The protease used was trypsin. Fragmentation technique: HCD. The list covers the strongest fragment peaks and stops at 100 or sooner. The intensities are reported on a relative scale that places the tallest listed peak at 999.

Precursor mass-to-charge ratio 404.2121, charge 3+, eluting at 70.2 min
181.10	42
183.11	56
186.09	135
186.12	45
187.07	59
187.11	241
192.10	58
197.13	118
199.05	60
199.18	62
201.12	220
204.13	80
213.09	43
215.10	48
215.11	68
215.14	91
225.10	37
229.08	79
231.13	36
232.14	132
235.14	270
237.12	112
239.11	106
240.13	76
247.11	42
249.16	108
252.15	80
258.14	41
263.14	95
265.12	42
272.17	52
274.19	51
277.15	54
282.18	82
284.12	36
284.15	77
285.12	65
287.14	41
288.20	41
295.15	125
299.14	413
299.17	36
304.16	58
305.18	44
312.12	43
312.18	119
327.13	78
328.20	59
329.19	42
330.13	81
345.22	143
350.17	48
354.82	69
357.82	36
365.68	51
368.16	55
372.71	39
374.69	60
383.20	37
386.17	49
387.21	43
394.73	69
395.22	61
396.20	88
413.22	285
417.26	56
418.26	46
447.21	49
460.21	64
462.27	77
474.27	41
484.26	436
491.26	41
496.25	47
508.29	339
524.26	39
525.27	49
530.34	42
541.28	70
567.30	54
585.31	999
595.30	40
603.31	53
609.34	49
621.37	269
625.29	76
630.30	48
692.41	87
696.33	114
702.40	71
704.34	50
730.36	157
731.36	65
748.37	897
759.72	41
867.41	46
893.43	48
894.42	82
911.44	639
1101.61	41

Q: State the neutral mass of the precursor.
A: By the relation M = (m/z − 1.00728) × 3, M is 1209.614 Da.

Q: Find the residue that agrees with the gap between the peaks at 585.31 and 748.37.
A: The spacing of 163.06 matches tyrosine (Y), whose residue mass is 163.06.

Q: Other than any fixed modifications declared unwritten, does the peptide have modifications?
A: None.

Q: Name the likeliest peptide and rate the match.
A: LSVYYTATHR, probability 0.99

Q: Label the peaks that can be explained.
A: 183.11 = b2-H2O | 187.11 = internal SV | 201.12 = b2 | 235.14 = internal VY-CO | 237.12 = internal YT-CO | 239.11 = internal TH | 247.11 = internal YT-H2O | 263.14 = internal VY | 265.12 = internal YT | 282.18 = b3-H2O | 284.15 = y5-H2O^2+ | 295.15 = y2-NH3 | 299.14 = internal YY-CO | 312.18 = y2 | 327.13 = internal YY | 350.17 = internal SVY | 365.68 = y6-H2O^2+ | 374.69 = y6^2+ | 396.20 = y3-NH3 | 413.22 = y3 | 447.21 = y7-H2O^2+ | 484.26 = y4 | 567.30 = y5-H2O | 585.31 = y5 | 730.36 = y6-H2O | 748.37 = y6 | 893.43 = y7-H2O | 894.42 = y7-NH3 | 911.44 = y7
Probably co-isolated: NALYLGR (2+, m/z 403.73): 186.09 = b2 | 232.14 = y2 | 299.17 = b3 | 345.22 = y3 | 508.29 = y4 | 621.37 = y5 | 692.41 = y6